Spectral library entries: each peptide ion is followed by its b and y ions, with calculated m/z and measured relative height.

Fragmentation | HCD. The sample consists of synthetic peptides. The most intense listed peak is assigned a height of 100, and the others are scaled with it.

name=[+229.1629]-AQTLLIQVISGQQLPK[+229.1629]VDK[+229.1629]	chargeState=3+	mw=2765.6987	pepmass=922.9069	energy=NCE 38
mz|height|annotation
301.21|18|b1
376.28|42|y1
429.27|23|b2
491.30|11|y2
522.84|26|y5++
530.31|40|b3
579.39|7|y6++
590.37|10|y3
643.40|76|b4
707.45|1|y8++
735.96|3|y9++
756.48|100|b5
779.47|5|y10++
836.01|3|y11++
869.57|48|b6
885.55|2|y12++
947.63|5|y4
949.58|1|y13++
997.62|37|b7
1044.68|52|y5
1096.69|18|b8
1157.77|8|y6
1196.22|1|b18++
1209.78|6|b9
1285.82|2|y7
1296.81|4|b10
1470.90|3|y9
1481.89|1|b12
1557.94|5|y10
1609.95|1|b13
1671.02|2|y11

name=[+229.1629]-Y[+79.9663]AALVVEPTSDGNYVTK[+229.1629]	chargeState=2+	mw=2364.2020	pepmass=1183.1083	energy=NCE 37
mz|height|annotation
376.28|39|y1
473.20|36|b1
477.32|53|y2
544.24|33|b2
576.39|25|y3
615.27|78|b3
728.36|100|b4
739.46|13|y4
819.43|1|y13++
827.43|79|b5
853.50|4|y5
910.52|43|y6
926.49|41|b6
1025.55|6|y7
1055.54|40|b7
1112.58|8|y8
1152.59|2|b8
1213.63|4|y9
1310.68|42|y10
1439.72|13|y11
1455.70|3|b11
1538.79|11|y12
1637.86|6|y13
1750.94|2|y14
1821.98|1|y15
1893.02|1|y16

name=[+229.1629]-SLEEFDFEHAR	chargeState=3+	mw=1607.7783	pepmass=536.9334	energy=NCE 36
mz|height|annotation
175.12|29|y1
192.11|16|y3++
246.16|21|y2
256.63|2|y4++
317.20|19|b1
330.17|15|y5++
383.21|61|y3
387.68|8|y6++
430.29|49|b2
461.21|4|y7++
512.26|48|y4
559.33|91|b3
659.33|54|y5
688.37|100|b4
774.35|48|y6
835.44|7|b5
921.42|11|y7
950.47|33|b6
1050.46|4|y8
1097.54|1|b7
1226.58|2|b8

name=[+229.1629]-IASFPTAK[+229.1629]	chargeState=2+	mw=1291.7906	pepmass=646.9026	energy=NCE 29
mz|height|annotation
343.25|45|b1
376.28|17|y1
414.29|27|b2
447.31|8|y2
501.32|33|b3
548.36|2|y3
645.41|100|y4
648.39|60|b4
792.48|19|y5
846.49|5|b6
879.51|27|y6
917.53|9|b7
950.55|52|y7

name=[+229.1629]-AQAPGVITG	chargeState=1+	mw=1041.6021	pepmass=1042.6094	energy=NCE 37
mz|height|annotation
177.09|1|y2
290.17|1|y3
301.21|37|b1
429.27|100|b2
500.30|51|b3
543.31|6|y6
597.36|3|b4
614.35|2|y7
654.38|25|b5
753.45|17|b6
866.53|5|b7
967.58|1|b8

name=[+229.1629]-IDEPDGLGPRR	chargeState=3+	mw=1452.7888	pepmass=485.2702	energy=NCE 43
mz|height|annotation
175.12|40|y1
214.64|3|y3++
243.15|7|y4++
299.69|5|y5++
328.20|100|y6++
343.25|14|b1
385.72|2|y7++
428.27|2|y3
434.24|16|y8++
458.28|58|b2
498.76|7|y9++
556.28|2|y10++
587.32|36|b3
640.35|1|b10++
655.40|5|y6
684.38|1|b4
799.40|10|b5
856.42|6|b6
867.48|1|y8

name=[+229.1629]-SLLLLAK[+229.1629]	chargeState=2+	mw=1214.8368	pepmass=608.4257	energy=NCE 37
mz|height|annotation
317.20|58|b1
376.28|52|y1
430.29|74|b2
447.31|76|y2
543.37|100|b3
560.40|80|y3
656.45|94|b4
673.48|74|y4
769.54|61|b5
786.57|48|y5
840.58|30|b6
899.65|25|y6

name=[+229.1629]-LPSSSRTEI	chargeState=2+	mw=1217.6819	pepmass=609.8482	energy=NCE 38
mz|height|annotation
132.10|3|y1
261.14|1|y2
343.25|100|b1
362.19|2|y3
429.26|17|b6++
440.31|1|b2
479.78|3|b7++
518.29|1|y4
527.34|5|b3
544.30|18|b8++
605.33|2|y5
614.37|7|b4
692.36|2|y6
701.40|4|b5
779.39|4|y7
876.44|72|y8

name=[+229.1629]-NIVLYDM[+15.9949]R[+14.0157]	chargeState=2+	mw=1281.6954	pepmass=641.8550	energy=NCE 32
mz|height|annotation
189.13|25|y1
336.17|68|y2
344.21|12|b1
451.20|2|y3
457.30|16|b2
556.37|22|b3
669.45|18|b4
727.34|2|y5
826.41|3|y6
832.51|10|b5
939.50|2|y7
947.54|100|b6
1094.58|7|b7

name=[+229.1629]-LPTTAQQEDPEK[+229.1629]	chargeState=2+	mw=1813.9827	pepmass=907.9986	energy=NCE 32
mz|height|annotation
343.25|52|b1
376.28|15|y1
440.31|1|b2
505.32|2|y2
541.35|4|b3
602.37|100|y3
642.40|5|b4
713.44|5|b5
717.40|8|y4
736.88|15|y11++
841.50|5|b6
846.44|6|y5
969.56|3|b7
974.50|5|y6
1098.60|3|b8
1102.56|4|y7
1173.59|4|y8
1213.63|35|b9
1274.64|2|y9
1375.69|1|y10
1439.72|2|b11
1472.74|23|y11

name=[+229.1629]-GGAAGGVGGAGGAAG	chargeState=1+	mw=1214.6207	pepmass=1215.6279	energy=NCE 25
mz|height|annotation
344.21|6|b2
415.25|19|b3
486.29|43|b4
517.24|7|y8
543.31|21|b5
600.33|27|b6
616.30|5|y9
673.33|4|y10
699.40|100|b7
730.35|12|y11
756.42|30|b8
801.38|9|y12
813.44|28|b9
884.48|74|b10
929.44|7|y14
941.50|34|b11
998.52|30|b12
1069.56|82|b13
1140.60|82|b14